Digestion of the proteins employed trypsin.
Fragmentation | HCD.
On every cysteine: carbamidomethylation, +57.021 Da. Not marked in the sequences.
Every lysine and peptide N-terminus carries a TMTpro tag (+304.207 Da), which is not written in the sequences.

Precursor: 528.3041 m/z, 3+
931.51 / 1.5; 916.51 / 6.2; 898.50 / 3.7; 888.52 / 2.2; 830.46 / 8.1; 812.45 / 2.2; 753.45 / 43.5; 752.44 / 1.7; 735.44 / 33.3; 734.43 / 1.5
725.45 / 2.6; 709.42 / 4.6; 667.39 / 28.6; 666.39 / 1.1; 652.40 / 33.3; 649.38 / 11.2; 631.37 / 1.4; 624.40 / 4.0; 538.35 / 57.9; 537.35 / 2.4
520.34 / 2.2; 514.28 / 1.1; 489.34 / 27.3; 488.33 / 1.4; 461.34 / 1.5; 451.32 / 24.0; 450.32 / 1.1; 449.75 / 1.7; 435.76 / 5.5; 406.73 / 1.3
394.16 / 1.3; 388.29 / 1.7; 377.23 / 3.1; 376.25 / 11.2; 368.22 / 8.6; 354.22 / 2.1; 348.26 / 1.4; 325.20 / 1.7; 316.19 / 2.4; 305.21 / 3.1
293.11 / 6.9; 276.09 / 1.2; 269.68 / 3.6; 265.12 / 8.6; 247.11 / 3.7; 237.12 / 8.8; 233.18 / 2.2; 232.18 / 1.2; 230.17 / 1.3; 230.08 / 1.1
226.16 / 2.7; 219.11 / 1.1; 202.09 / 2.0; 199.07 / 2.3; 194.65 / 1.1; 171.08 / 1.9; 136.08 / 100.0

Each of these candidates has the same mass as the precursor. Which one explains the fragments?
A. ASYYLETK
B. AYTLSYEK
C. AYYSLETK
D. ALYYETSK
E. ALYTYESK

Selected: E, ALYTYESK.

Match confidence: 0.99
Interpreted peaks: 136.08: Y immonium | 226.16: y1^2 | 237.12: int. YT-28 | 247.11: int. YT-18 | 265.12: int. YT | 269.68: y2^2 | 293.11: int. YE | 305.21: tag ion | 325.20: y3-18^2 | 348.26: a1 | 376.25: b1 | 394.16: int. TYE | 406.73: y4-18^2 | 451.32: y1 | 461.34: a2 | 489.34: b2 | 520.34: y2-18 | 538.35: y2 | 624.40: a3 | 649.38: y3-18 | 652.40: b3 | 667.39: y3 | 725.45: a4 | 735.44: b4-18 | 753.45: b4 | 812.45: y4-18 | 830.46: y4 | 888.52: a5 | 898.50: b5-18 | 916.51: b5 | 931.51: y5